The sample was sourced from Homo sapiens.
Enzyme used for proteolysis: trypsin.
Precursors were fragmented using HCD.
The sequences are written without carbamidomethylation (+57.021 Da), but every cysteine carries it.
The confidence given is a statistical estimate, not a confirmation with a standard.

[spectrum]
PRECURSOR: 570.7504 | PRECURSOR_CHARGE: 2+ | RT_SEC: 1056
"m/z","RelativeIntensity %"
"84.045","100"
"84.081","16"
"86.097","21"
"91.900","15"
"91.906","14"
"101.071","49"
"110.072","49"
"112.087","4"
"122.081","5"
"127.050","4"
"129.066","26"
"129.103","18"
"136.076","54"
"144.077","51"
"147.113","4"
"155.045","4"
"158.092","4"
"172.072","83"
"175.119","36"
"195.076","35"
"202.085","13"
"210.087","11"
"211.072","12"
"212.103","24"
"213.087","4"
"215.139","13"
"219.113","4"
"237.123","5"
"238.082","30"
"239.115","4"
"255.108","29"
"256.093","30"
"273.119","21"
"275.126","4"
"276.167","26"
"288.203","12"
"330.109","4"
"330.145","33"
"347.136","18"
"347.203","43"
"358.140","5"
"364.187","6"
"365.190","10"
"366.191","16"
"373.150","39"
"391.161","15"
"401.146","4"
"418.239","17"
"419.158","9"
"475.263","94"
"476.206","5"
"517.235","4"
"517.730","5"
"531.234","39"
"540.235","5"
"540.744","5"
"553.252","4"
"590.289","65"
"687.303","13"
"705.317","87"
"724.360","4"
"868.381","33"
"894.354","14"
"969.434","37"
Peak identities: 84.045 -> immonium Q-NH3, 101.071 -> immonium Q, 112.087 -> immonium R-NH3, 129.066 -> internal GA, 136.076 -> immonium Y, 144.077 -> a1, 158.092 -> y1-NH3, 172.072 -> b1, 175.119 -> y1, 255.108 -> b2-H2O, 256.093 -> b2-NH3, 273.119 -> b2, 276.167 -> y2, 347.203 -> y3, 418.239 -> y4, 419.158 -> b3-NH3, 475.263 -> y5, 590.289 -> y6, 687.303 -> y7-H2O, 705.317 -> y7, 868.381 -> y8, 969.434 -> y9
Putative peptide: [Carbamyl]-QTYDDGAATR
Certainty: secure
Modified residues: carbamylation on the N-terminus
Theoretical neutral mass: 1139.4843 Da
Mass error: +1.7 ppm
Backbone bonds with an ion: 9 of 9
Protein: Zinc finger CCCH domain-containing protein 14 (ZC3H14, Q6PJT7)
Position in protein: 145-154